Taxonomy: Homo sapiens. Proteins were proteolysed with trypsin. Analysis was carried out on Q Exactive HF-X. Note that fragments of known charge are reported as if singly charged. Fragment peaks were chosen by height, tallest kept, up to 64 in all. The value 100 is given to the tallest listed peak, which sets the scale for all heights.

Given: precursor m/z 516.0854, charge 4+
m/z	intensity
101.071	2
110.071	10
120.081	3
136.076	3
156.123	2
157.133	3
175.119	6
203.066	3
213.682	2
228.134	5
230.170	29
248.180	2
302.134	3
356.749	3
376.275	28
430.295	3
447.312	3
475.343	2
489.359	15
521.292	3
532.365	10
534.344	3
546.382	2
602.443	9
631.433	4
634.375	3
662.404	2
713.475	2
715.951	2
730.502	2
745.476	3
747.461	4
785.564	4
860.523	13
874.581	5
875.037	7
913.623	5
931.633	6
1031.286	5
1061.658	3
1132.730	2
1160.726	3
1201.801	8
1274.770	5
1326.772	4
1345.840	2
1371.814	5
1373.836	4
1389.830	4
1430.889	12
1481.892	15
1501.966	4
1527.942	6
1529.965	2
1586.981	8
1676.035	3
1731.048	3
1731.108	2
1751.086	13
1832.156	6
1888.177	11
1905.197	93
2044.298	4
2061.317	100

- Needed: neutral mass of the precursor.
  First m/z − 1.00728, then × 4: 2060.312 Da.

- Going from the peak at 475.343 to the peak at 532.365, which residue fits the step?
  The observed gap, 57.022, agrees with the residue mass of glycine (G), 57.021.

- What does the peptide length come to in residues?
  11 residues.

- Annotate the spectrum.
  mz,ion
2061.317,precursor
230.170,cleaved tag
376.275,y1
860.523,b4
1430.889,b7
532.365,y3
1586.981,b9
1201.801,y7
1501.966,a8
631.433,y4
745.476,y5
1529.965,b8
1731.108,y10
475.343,y2
715.951,b7²⁺

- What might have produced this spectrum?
  [TMT6plex]-TK[TMT6plex]GN[Deamidated]K[TMT6plex]VNVGVK[TMT6plex] - near certain, 98%

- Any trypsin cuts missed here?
  Count: 2. Location: after K2 and K5.

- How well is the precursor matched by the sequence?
  The mass error is -0.2 ppm, as the calculated m/z is 516.0855.

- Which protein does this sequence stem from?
  Calponin-1 (CNN1, P51911), residues 133 to 143.